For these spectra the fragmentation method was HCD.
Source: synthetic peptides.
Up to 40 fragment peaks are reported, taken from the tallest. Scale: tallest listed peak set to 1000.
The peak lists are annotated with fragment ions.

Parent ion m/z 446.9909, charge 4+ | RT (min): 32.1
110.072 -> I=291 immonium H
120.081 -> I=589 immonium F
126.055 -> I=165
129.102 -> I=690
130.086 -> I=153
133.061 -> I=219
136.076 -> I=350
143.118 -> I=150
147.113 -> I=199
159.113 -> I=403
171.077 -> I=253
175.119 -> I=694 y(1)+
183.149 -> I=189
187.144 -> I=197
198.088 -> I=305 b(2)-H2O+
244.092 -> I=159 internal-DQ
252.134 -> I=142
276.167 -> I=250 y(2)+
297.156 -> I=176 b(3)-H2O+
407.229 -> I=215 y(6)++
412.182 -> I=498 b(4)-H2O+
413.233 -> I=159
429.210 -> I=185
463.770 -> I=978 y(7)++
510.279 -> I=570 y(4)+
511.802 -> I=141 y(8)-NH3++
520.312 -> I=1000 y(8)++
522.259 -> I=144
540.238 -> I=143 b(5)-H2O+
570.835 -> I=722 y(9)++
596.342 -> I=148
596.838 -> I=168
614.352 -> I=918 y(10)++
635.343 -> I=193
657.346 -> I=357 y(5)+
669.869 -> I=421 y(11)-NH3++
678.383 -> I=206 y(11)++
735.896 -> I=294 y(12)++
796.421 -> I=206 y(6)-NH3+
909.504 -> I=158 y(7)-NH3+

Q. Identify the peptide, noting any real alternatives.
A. QSVDQSTLLRFPHTR - firm, 99%

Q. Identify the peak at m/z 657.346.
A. mz=657.346; ion=y(5)+; description=the last 5 residues (FPHTR), charge 1+

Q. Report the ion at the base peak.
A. What appears at m/z 520.312 is y(8)++, namely the last 8 residues (LLRFPHTR), charge 2+.